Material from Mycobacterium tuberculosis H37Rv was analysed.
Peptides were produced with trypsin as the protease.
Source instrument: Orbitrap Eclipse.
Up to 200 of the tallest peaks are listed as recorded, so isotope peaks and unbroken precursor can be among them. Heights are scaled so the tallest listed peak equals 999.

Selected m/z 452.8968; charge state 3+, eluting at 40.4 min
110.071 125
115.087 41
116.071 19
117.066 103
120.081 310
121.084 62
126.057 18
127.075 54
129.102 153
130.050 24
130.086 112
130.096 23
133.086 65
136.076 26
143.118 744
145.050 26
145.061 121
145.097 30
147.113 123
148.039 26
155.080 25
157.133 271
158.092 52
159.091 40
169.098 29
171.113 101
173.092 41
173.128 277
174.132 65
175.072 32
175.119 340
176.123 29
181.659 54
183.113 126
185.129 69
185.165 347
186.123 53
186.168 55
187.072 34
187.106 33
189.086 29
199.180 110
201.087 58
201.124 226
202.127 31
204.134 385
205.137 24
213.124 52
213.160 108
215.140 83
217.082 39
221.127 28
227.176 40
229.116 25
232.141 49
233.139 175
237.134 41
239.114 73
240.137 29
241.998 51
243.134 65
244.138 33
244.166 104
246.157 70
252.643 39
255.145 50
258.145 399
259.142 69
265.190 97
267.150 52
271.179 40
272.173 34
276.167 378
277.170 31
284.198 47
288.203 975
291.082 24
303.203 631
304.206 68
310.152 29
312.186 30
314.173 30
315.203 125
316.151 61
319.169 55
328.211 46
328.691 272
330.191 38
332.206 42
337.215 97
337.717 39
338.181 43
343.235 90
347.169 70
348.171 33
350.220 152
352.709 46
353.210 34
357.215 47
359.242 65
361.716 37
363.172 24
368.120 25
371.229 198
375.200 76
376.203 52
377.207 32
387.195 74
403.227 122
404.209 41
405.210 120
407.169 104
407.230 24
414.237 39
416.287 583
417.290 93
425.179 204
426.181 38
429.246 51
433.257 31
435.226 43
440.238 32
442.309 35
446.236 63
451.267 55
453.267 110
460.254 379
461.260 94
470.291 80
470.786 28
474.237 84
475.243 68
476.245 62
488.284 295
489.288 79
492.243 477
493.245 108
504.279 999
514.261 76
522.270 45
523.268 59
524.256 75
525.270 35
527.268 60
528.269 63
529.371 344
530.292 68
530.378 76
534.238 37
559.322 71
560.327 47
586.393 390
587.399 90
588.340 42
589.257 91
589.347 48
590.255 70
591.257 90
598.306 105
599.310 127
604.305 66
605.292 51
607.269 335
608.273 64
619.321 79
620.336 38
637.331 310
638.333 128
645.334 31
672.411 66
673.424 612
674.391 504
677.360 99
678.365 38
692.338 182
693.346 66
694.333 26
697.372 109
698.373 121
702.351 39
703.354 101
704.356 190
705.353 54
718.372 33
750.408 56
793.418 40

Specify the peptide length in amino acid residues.
12 amino acid residues.

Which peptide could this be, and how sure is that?
LVHTADLDSETR
ID confidence: 99%

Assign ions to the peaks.
* 110.071 = imm. H
* 158.092 = y1-NH3
* 175.119 = y1
* 176.123 = y1 13C
* 185.165 = a2
* 186.168 = a2 13C
* 213.160 = b2
* 259.142 = y2-NH3
* 276.167 = y2
* 277.170 = y2 13C
* 319.169 = b6++
* 332.206 = b3-H2O
* 350.220 = b3
* 387.195 = y3-H2O
* 405.210 = y3
* 433.257 = b4-H2O
* 451.267 = b4
* 474.237 = y4-H2O
* 492.243 = y4
* 493.245 = y4 13C
* 589.257 = y5-H2O
* 590.255 = y5-H2O 13C
* 607.269 = y5
* 608.273 = y5 13C
* 619.321 = b6-H2O
* 637.331 = b6
* 638.333 = b6 13C
* 750.408 = b7

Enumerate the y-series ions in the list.
y1, y2, y3, y4 and y5.

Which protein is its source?
Aminoglycoside 2'-N-acetyltransferase (aac, P9WQG9), residues 10 to 21.